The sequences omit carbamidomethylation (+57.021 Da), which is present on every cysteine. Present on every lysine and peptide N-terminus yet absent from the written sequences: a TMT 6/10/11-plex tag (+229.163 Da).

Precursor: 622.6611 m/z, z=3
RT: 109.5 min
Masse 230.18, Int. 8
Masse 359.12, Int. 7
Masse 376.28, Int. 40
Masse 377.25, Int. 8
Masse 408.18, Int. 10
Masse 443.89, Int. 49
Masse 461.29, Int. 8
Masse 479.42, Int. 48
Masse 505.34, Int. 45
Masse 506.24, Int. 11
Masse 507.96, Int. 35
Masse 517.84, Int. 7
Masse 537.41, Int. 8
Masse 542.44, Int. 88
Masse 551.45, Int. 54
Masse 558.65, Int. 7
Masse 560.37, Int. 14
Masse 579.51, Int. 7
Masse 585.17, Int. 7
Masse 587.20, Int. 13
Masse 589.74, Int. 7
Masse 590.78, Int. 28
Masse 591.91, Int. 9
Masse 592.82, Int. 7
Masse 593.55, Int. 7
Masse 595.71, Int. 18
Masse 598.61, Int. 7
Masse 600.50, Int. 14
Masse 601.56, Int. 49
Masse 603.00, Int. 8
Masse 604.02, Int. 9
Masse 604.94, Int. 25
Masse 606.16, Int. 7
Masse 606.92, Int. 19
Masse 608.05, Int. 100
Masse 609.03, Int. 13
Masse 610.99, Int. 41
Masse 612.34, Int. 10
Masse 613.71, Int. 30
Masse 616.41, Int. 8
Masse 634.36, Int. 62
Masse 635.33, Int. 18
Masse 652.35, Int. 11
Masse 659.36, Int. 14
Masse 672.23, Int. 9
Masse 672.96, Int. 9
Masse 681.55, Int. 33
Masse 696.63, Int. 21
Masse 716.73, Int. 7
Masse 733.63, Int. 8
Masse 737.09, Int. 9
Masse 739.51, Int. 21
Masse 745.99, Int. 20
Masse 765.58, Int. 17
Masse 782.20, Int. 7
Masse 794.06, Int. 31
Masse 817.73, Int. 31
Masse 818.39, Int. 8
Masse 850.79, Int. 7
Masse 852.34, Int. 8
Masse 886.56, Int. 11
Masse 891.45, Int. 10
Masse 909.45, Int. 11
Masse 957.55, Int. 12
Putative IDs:
* EPPVYAAGSMEEK (0.99)
Modified residues: only the fixed ones; Mass error: -1.7 ppm; Matched intensity: 53%; Bond coverage: 8 of 12; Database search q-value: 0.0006
Identified fragments: y1 (376.28), y1 isotope (377.25), b6 2+ (443.89), b7 2+ (479.42), y2 (505.34), y2 isotope (506.24), b8 2+ (507.96), b9-H2O 2+ (542.44), b9 2+ (551.45), y9 2+ (608.05), y3-H2O (616.41), y3 (634.36), y3 isotope (635.33), b4 (652.35), b11 2+ (681.55), b12-H2O 2+ (737.09), y4 (765.58), y5 (852.34), b6 (886.56), y6 (909.45), b7 (957.55)

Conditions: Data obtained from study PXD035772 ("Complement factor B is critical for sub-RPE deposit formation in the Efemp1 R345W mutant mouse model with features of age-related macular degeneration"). The sample was taken from Mus musculus. Digestion: trypsin. Tandem mass spectra were obtained on Orbitrap Fusion Lumos by means of CID fragmentation. Expect fragment mass errors of up to 0.5 m/z.